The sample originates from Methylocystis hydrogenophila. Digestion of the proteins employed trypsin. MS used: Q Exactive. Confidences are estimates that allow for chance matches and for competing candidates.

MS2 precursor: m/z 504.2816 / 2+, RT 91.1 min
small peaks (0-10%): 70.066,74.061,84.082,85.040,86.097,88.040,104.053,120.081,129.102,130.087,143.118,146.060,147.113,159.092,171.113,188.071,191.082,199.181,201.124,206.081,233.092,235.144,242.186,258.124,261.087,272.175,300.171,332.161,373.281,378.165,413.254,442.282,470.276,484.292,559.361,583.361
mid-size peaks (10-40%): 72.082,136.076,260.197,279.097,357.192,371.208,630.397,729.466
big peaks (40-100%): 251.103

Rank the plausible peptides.
DYVAWLLK
Confidence in the match: near certain

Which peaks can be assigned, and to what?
{"147.113": "y1", "260.197": "y2", "373.281": "y3", "559.361": "y4", "630.397": "y5", "729.466": "y6", "279.097": "b2", "378.165": "b3", "129.102": "y1-H2O", "130.087": "y1-NH3", "242.186": "y2-H2O", "261.087": "b2-H2O", "88.040": "a1", "251.103": "a2", "143.118": "int(VA-CO)", "171.113": "int(VA)", "258.124": "int(AW)", "272.175": "int(WL-CO)", "300.171": "int(WL)", "357.192": "int(VAW)", "371.208": "int(AWL)", "413.254": "int(WLL)", "470.276": "int(VAWL)", "484.292": "int(AWLL)", "72.082": "Imm-V", "84.082": "Imm-K-NH3", "86.097": "Imm-L/I", "136.076": "Imm-Y", "159.092": "Imm-W"}

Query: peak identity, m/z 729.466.
The annotation at m/z 729.466 is y6, which stands for the last 6 residues (VAWLLK), charge 1+.

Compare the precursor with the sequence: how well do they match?
Theoretical m/z = 504.2817, thus error = -0.1 ppm.

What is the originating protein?
L,D-transpeptidase family protein (F7D13_14115, A0ABX6EJY9, Methylocystis rosea), residues 345 to 352; number of other genes with the same peptide: 1.

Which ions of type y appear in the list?
y1, y2, y3, y4, y5 and y6.